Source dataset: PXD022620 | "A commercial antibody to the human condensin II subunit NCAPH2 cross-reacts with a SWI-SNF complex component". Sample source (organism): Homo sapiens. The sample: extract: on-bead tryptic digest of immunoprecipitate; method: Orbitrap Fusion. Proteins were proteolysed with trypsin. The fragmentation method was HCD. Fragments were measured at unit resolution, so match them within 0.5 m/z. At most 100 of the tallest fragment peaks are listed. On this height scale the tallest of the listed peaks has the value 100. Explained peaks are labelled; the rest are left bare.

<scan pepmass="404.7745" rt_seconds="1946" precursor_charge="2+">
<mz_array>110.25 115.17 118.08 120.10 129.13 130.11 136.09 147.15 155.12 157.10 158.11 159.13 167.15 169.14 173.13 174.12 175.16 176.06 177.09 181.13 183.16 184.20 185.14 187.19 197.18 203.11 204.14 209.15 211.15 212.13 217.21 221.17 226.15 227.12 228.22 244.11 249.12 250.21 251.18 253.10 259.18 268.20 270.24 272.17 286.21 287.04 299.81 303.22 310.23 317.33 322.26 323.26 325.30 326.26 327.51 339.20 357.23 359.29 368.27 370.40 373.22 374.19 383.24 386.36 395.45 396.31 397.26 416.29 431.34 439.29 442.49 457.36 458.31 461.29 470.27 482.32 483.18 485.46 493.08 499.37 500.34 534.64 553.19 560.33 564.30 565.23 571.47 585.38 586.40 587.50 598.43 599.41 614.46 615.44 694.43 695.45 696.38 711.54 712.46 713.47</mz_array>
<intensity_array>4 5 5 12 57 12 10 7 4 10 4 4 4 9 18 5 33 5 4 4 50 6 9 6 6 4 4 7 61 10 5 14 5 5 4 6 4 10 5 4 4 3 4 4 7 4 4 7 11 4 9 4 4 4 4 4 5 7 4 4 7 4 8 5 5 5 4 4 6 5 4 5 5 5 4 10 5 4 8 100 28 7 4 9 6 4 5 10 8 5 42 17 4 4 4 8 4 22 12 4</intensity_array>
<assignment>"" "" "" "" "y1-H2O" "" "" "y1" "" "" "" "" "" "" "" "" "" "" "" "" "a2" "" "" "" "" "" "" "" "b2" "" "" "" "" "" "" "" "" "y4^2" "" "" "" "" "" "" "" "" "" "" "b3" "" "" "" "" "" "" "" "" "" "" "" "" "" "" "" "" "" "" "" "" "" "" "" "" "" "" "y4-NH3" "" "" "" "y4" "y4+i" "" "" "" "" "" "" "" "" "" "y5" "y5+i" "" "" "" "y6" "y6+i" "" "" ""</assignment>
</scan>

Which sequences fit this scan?
IPVPRVK
Confidence: 85%
Runners-up: none

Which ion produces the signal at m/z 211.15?
It is b2 at m/z 211.15: the first 2 residues (IP), charge 1+.